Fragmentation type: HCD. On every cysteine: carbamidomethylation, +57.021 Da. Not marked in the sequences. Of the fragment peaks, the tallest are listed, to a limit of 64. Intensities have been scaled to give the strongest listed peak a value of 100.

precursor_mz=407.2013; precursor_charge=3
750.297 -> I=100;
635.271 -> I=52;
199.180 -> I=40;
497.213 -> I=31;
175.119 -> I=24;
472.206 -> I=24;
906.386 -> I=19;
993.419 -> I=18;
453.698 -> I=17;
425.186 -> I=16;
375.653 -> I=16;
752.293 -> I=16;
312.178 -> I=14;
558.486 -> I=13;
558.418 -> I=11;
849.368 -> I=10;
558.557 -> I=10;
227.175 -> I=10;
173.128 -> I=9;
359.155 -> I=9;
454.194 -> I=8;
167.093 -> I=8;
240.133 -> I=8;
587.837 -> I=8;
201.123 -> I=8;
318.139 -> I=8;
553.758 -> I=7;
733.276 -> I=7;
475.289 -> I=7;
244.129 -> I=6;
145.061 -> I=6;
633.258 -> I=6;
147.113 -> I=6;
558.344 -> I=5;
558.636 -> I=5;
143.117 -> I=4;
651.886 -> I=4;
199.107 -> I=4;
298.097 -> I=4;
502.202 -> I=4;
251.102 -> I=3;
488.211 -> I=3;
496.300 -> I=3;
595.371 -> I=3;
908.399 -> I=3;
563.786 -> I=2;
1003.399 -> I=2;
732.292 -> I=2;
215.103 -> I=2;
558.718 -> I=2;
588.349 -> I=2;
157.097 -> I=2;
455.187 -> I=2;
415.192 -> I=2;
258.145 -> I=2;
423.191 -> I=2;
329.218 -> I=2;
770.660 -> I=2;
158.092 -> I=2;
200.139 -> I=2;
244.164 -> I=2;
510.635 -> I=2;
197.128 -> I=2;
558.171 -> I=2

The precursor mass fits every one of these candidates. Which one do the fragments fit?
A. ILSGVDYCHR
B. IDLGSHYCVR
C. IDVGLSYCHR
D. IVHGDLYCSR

A, namely ILSGVDYCHR.

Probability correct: 99%
Interpreted peaks: 175.119 -> y_1, 312.178 -> y_2, 472.206 -> y_3, 635.271 -> y_4, 318.139 -> y_4++, 750.297 -> y_5, 375.653 -> y_5++, 849.368 -> y_6, 425.186 -> y_6++, 906.386 -> y_7, 453.698 -> y_7++, 993.419 -> y_8, 497.213 -> y_8++, 553.758 -> y_9++, 227.175 -> b_2, 158.092 -> y_1-NH3, 455.187 -> y_3-NH3, 732.292 -> y_5-H2O, 733.276 -> y_5-NH3, 488.211 -> y_8-H2O++, 199.180 -> a_2, 145.061 -> internal SG, 157.097 -> internal GV, 173.128 -> internal LS-CO, 201.123 -> internal LS, 215.103 -> internal VD, 240.133 -> internal LSG-H2O, 244.129 -> internal SGV, 258.145 -> internal LSG, 298.097 -> internal CH, 359.155 -> internal SGVD